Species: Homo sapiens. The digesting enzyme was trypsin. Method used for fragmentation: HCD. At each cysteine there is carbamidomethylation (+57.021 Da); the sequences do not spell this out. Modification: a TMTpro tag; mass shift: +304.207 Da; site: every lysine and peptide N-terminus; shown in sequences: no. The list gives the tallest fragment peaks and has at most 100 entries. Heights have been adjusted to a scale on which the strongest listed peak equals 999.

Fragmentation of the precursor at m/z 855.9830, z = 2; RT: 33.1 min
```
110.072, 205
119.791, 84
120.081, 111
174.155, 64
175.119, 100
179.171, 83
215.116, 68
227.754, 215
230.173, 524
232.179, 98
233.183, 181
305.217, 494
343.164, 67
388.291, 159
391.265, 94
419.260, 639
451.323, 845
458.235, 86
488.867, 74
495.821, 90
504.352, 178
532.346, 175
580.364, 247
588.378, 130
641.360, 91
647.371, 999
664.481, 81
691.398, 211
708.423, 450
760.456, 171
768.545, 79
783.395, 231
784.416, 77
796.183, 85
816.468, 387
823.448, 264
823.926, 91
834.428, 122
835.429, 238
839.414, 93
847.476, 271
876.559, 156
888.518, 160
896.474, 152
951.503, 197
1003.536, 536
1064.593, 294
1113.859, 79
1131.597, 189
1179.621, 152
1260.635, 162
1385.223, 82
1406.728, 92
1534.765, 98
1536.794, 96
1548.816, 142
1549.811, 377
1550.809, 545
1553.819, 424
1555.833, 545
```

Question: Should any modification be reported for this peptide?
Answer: None to report.

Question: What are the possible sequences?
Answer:
1) NIDLQDQEK [secure, 99%]

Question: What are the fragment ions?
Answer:
* 451.32 = y1
* 580.36 = y2
* 708.42 = y3
* 823.45 = y4
* 951.50 = y5
* 1064.59 = y6
* 1179.62 = y7
* 419.26 = b1
* 532.35 = b2
* 647.37 = b3
* 760.46 = b4
* 888.52 = b5
* 1003.54 = b6
* 1131.60 = b7
* 1260.64 = b8
* 691.40 = y3-NH3
* 391.27 = a1
* 504.35 = a2
* 847.48 = p-NH3^2+
* 305.22 = cleaved tag